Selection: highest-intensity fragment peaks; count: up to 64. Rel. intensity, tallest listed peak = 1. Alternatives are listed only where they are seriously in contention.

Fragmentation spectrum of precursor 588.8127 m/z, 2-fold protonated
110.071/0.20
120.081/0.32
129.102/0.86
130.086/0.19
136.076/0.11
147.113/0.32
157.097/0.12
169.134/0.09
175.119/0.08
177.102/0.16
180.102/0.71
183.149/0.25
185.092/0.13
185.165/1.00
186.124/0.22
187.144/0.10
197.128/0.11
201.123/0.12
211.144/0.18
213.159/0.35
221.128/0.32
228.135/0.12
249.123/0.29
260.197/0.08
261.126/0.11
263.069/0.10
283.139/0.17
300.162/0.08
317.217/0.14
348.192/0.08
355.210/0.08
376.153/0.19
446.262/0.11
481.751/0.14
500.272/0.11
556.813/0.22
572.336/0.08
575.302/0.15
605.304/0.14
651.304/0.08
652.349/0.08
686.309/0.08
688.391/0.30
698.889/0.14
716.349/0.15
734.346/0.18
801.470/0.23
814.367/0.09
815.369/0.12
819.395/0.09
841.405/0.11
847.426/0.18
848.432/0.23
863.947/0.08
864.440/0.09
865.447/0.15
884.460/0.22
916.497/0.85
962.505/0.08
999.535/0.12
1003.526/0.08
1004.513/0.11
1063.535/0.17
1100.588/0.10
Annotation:
  147.113 y1 +K
  260.197 y2 +L
  317.217 y3 +G
  446.262 y4 +E
  575.302 y5 +E
  688.391 y6 +L
  801.470 y7 +L
  916.497 y8 +D
  1063.535 y9 +M[Oxidation]
  261.126 b2 +LM[Oxidation]
  376.153 b3 +D
  129.102 y1-H2O
  130.086 y1-NH3
  999.535 y9-CH4SO
  197.128 b2-CH4SO
  556.813 precursor-CH4SO^2+
Interpretation: LM[Oxidation]DLLEEGLK (confident, 99%)
Error: +0.1 ppm
Cleavages seen: 9 of 9
Organism: Mus musculus
Measured neutral mass: 1175.611 Da
Likely interfering peptide: SPSAEDVAGVLESYHAK (3+, m/z 587.28): b2 185.092, y3 355.210, y5 605.304, y6 734.346, y7 847.426, y9 1003.526

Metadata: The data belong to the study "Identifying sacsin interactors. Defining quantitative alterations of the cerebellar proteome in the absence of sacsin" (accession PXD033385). The study covers Homo sapiens and Mus musculus. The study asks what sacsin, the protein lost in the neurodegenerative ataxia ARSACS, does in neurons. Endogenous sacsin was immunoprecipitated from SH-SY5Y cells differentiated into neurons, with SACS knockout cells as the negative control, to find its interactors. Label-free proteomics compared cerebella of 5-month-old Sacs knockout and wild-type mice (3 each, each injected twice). Experimental condition: strain: C57BL/6; material: cerebellum; genotype: Sacs knockout; extract: whole tissue lysate (8 M urea); method: Orbitrap Exploris 480. The proteins underwent trypsin digestion. Note that fragmentation was by HCD.